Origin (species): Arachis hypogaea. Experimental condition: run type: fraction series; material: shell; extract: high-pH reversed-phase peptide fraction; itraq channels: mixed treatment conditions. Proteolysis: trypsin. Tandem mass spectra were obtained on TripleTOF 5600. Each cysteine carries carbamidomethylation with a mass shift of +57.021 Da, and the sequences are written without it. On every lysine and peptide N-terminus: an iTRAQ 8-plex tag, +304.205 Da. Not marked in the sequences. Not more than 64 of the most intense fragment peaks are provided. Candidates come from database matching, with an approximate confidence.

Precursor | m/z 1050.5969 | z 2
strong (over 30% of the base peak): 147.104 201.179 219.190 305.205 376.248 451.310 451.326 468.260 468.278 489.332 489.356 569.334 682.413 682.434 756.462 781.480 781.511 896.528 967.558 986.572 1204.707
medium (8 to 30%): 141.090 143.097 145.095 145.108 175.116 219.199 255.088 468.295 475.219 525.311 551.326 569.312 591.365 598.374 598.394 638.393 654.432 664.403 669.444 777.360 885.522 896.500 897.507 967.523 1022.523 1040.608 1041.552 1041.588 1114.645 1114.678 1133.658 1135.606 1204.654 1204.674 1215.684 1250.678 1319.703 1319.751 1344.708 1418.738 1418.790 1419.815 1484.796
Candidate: YTIVDAFTESAFK - 95%
Modified residues: only the fixed ones; Chemical formula: C84[13C]14H150N20[15N]2O28; Monoisotopic mass: 2099.1400 Da; Bonds covered: 11 of 12
Fragment matches: y(1) +K at 451.33; y(2) +F at 598.39; y(4) +SA at 756.46; y(5) +E at 885.52; y(6) +T at 986.57; y(8) +AF at 1204.65; y(9) +D at 1319.70; y(10) +V at 1418.74; b(1) +Y at 468.28; b(2) +T at 569.33; b(3) +I at 682.41; b(4) +V at 781.48; b(5) +D at 896.50; b(6) +A at 967.56; b(8) +FT at 1215.68; b(9) +E at 1344.71; b(2)-H2O at 551.33; b(3)-H2O at 664.40; b(11)-H2O at 1484.80; parent-H2O++ at 1041.59